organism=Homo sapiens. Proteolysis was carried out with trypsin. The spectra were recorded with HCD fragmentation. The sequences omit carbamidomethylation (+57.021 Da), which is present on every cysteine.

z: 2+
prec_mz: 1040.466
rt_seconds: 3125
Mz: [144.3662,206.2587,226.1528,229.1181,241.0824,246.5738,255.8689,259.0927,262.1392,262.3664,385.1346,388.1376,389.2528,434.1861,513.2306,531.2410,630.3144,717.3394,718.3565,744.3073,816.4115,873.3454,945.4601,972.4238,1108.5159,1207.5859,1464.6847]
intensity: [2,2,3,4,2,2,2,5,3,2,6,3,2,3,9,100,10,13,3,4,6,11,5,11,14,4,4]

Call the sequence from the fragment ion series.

The precursor ion at m/z 1040.466 carries charge 2+, so its neutral mass is 2078.917 Da.

y ladder (C-terminus first), start = water + proton (19.018):
y2 262.1392: +243.1214 = a gap that may be D + K, or R + S (this step gives no order)
y4 434.1861: +172.0469 = a gap that may be D + G (this step gives no order)
y5 531.2410: +97.0549 = P
y6 630.3144: +99.0734 = V
y7 717.3394: +87.0250 = S
y8 816.4115: +99.0721 = V
y9 945.4601: +129.0486 = E
y10 1108.5159: +163.0558 = Y
y11 1207.5859: +99.0700 = V
y13 1464.6847: +257.0988 = a gap that may be A + W, or C(+57.02) + P, or E + Q (this step gives no order)
MH+ minus the last y ion: 615.24 = a gap, left open

From the N-terminus, the b series, with one proton (1.007) as its origin:
b2 229.1181: +228.1108 = a gap that may be D + L/I, or E + V, or M + P (this step gives no order)
b(n) 744.3073: +515.1892 = a gap, left open
b(n) 873.3454: +129.0381 = E
b(n) 972.4238: +99.0784 = V

b 229.1181 plus y 1464.6847 differs from the neutral mass plus two protons by 387.13 = a gap, left open
b 744.3073 plus y 1464.6847 differs from the neutral mass plus two protons by 128.06 = Q

Putting the steps together: <gap 228.1108><gap 387.13>QEVYEVSVP<gap 172.0469><gap 243.1214>. This is not a full sequence.

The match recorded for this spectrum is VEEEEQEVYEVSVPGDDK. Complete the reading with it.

228.1108: VE, 228.111 by calculation
387.13: EEE, 387.128 by calculation
172.0469: GD, 172.048 by calculation
243.1214: DK, 243.122 by calculation
The peptide's calculated mass is 2078.917 Da.

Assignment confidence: 0.99
Annotated peaks: y5+ = 531.2410, y10+ = 1108.5159, y7+ = 717.3394, b8+ = 972.4238, b7+ = 873.3454, y6+ = 630.3144, y5-H2O+ = 513.2306, PGDD internal = 385.1346, y8+ = 816.4115, EE internal = 259.0927, y9+ = 945.4601, b6+ = 744.3073, y11+ = 1207.5859, b2+ = 229.1181, y13+ = 1464.6847, y4+ = 434.1861, y2+ = 262.1392, EEE internal = 388.1376, EE-H2O internal = 241.0824